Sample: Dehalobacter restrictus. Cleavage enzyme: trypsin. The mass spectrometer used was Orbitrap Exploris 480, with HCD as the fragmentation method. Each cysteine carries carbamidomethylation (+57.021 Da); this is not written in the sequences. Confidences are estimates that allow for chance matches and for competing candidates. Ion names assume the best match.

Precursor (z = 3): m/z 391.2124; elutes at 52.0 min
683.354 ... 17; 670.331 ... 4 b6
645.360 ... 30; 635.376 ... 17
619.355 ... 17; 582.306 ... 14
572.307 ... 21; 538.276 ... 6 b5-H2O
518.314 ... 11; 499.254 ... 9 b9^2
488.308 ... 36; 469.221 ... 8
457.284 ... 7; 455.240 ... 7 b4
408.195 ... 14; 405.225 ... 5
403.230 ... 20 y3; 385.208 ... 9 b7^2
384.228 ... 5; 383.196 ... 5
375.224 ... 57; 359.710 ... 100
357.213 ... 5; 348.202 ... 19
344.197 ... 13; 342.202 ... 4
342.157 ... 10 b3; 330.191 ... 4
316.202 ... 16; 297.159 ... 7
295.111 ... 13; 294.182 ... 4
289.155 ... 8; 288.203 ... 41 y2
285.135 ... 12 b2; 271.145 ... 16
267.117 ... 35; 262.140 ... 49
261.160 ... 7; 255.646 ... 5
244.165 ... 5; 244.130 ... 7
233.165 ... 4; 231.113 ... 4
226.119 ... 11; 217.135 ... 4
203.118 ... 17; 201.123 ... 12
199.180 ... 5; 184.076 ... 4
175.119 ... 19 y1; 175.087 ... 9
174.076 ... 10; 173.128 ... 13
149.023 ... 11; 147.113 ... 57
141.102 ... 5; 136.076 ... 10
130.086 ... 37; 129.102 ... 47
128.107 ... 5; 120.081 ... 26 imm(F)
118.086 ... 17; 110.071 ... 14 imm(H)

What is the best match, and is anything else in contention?
FHGLTNVDIR
Conf.: firm
Lower-ranked matches: nothing close

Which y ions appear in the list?
y1, y2 and y3.

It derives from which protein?
Lysine--tRNA ligase (lysS, A0A857DGK2), residues 141 to 150.

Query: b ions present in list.
b2, b3, b4, b6, b7 and b9.